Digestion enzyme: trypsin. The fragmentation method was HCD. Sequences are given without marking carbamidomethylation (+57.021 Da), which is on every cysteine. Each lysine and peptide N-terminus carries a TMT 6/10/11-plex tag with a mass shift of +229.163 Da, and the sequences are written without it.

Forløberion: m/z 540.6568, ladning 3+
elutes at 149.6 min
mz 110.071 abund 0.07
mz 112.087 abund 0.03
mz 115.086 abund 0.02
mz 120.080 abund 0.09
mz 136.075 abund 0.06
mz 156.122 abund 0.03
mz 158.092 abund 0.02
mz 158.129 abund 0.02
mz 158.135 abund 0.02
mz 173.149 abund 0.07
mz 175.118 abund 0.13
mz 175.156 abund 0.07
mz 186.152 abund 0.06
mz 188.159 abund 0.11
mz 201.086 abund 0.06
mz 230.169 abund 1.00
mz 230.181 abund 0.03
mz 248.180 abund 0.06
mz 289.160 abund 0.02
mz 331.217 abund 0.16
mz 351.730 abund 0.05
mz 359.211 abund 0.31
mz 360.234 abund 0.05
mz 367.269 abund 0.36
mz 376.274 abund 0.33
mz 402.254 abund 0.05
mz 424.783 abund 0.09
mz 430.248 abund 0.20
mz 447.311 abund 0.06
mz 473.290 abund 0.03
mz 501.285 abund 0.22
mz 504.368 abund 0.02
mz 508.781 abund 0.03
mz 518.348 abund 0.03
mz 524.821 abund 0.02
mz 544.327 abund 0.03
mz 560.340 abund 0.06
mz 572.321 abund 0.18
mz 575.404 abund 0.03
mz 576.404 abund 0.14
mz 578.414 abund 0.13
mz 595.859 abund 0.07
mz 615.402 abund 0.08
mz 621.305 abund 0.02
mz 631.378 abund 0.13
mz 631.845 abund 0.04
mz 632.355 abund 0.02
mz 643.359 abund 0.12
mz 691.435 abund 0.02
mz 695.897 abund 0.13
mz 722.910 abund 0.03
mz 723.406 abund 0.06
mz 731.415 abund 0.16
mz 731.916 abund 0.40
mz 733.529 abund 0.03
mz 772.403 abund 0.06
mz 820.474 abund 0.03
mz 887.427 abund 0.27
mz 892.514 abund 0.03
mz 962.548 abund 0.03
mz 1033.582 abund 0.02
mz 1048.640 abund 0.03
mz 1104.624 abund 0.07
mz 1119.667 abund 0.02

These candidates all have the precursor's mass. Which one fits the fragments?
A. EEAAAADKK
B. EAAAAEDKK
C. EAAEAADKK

B, which is EAAAAEDKK.

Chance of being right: 99%
Peak labels: 376.274 (y1), 733.529 (y2), 367.269 (y2^2+), 424.783 (y3^2+), 1048.640 (y5), 524.821 (y5^2+), 1119.667 (y6), 560.340 (y6^2+), 595.859 (y7^2+), 631.378 (y8^2+), 359.211 (b1), 430.248 (b2), 501.285 (b3), 572.321 (b4), 643.359 (b5), 772.403 (b6), 887.427 (b7), 331.217 (a1), 402.254 (a2), 473.290 (a3), 544.327 (a4), 201.086 (internal AE), 230.169 (tag ion)